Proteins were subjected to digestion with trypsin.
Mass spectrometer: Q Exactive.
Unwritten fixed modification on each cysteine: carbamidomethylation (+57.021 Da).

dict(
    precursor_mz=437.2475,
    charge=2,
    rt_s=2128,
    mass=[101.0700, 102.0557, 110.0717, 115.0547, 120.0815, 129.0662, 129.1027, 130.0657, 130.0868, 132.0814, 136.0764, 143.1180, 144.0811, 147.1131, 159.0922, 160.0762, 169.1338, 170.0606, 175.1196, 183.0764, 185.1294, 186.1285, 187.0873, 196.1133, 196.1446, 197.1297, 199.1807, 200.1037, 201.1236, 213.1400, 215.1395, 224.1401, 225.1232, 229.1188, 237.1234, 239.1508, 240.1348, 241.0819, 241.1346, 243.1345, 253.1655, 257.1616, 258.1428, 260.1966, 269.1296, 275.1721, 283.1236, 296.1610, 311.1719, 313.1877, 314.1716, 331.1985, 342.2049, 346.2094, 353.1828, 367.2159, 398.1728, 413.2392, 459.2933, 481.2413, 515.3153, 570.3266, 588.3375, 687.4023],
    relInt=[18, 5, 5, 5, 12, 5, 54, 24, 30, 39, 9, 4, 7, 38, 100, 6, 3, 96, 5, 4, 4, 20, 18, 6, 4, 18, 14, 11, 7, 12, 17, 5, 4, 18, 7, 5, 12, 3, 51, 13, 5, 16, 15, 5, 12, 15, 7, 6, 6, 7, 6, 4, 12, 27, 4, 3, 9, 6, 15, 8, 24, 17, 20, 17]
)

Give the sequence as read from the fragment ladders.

Since the precursor at m/z 437.2475 has charge 2+, its neutral mass is 872.480 Da.

Beginning at water plus a proton (19.018), read the y ions from the C-terminus:
y1 147.1131: +128.0953 = K
y2 275.1721: +128.0590 = Q
y3 346.2094: +71.0373 = A
y4 459.2933: +113.0839 = L/I
y5 588.3375: +129.0442 = E
y6 687.4023: +99.0648 = V
From the final y ion to the whole peptide (MH+): 186.09 = W

With a calculated mass of 872.476 Da, WVELAQK is the matched peptide. The mass differences alone cannot distinguish L from I.

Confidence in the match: 99%
Fragment ions: 159.0922 = W immonium; 129.1027 = y1-H2O; 147.1131 = y1; 130.0868 = y1-NH3; 346.2094 = y3; 588.3375 = y5; 101.0700 = Q immonium; 687.4023 = y6; 570.3266 = y5-H2O; 257.1616 = y2-H2O; 275.1721 = y2; 258.1428 = y2-NH3; 459.2933 = y4; 342.2049 = internal VEL; 313.1877 = internal LAQ; 296.1610 = internal ELA-H2O; 314.1716 = internal ELA; 413.2392 = internal VELA; 102.0557 = E immonium